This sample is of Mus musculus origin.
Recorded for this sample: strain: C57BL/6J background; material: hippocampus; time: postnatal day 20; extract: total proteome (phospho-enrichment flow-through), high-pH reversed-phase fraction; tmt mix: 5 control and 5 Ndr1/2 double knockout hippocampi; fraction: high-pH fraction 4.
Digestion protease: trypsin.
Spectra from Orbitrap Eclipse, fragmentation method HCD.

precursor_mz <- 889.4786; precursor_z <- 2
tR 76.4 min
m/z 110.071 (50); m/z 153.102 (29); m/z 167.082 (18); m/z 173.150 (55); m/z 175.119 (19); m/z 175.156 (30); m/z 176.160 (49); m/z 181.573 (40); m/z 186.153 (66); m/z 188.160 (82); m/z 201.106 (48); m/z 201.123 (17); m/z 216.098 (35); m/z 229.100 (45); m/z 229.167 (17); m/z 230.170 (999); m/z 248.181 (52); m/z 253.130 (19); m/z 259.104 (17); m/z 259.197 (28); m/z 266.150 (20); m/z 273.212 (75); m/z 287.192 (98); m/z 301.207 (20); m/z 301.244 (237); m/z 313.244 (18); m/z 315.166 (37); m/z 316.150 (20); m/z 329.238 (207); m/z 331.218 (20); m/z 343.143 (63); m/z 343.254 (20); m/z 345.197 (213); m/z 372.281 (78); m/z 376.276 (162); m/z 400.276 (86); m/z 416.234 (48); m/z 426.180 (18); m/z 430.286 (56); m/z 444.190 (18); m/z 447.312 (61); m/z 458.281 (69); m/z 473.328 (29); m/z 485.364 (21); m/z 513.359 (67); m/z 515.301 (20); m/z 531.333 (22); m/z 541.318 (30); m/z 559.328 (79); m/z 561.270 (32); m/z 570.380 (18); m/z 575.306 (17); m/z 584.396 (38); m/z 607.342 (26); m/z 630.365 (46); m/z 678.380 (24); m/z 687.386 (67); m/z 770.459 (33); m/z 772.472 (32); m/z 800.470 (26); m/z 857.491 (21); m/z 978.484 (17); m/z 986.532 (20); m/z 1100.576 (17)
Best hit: [+229.1629]-DLTAGLGENAC[+57.0215]AK[+229.1629]
Confidence: firm, 99%
Molecular formula: C69[13C]8H130N18[15N]2O25S | Theoretical neutral mass: 1776.9446 Da | Precursor error: -1.1 ppm | Share of listed intensity explained: 49% | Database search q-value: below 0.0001 | Species: Mus musculus
Fragment assignments:
m/z 110.071 (50) (n/a); m/z 153.102 (29) (n/a); m/z 167.082 (18) (n/a); m/z 173.150 (55) (n/a); m/z 175.119 (19) (n/a); m/z 175.156 (30) (n/a); m/z 176.160 (49) (n/a); m/z 181.573 (40) (n/a); m/z 186.153 (66) (n/a); m/z 188.160 (82) (n/a); m/z 201.106 (48) (n/a); m/z 201.123 (17) (n/a); m/z 216.098 (35) (n/a); m/z 229.100 (45) (n/a); m/z 229.167 (17) (n/a); m/z 230.170 (999) (whole tag); m/z 248.181 (52) (n/a); m/z 253.130 (19) (n/a); m/z 259.104 (17) (n/a); m/z 259.197 (28) (n/a); m/z 266.150 (20) (n/a); m/z 273.212 (75) (n/a); m/z 287.192 (98) (n/a); m/z 301.207 (20) (n/a); m/z 301.244 (237) (n/a); m/z 313.244 (18) (n/a); m/z 315.166 (37) (n/a); m/z 316.150 (20) (n/a); m/z 329.238 (207) (n/a); m/z 331.218 (20) (n/a); m/z 343.143 (63) (n/a); m/z 343.254 (20) (n/a); m/z 345.197 (213) (b(1)); m/z 372.281 (78) (n/a); m/z 376.276 (162) (y(1)); m/z 400.276 (86) (n/a); m/z 416.234 (48) (n/a); m/z 426.180 (18) (n/a); m/z 430.286 (56) (a(2)); m/z 444.190 (18) (n/a); m/z 447.312 (61) (y(2)); m/z 458.281 (69) (b(2)); m/z 473.328 (29) (n/a); m/z 485.364 (21) (n/a); m/z 513.359 (67) (n/a); m/z 515.301 (20) (n/a); m/z 531.333 (22) (a(3)); m/z 541.318 (30) (b(3)-H2O); m/z 559.328 (79) (b(3)); m/z 561.270 (32) (n/a); m/z 570.380 (18) (n/a); m/z 575.306 (17) (n/a); m/z 584.396 (38) (n/a); m/z 607.342 (26) (y(3)); m/z 630.365 (46) (b(4)); m/z 678.380 (24) (y(4)); m/z 687.386 (67) (b(5)); m/z 770.459 (33) (n/a); m/z 772.472 (32) (a(6)); m/z 800.470 (26) (b(6)); m/z 857.491 (21) (b(7)); m/z 978.484 (17) (y(7)); m/z 986.532 (20) (b(8)); m/z 1100.576 (17) (b(9))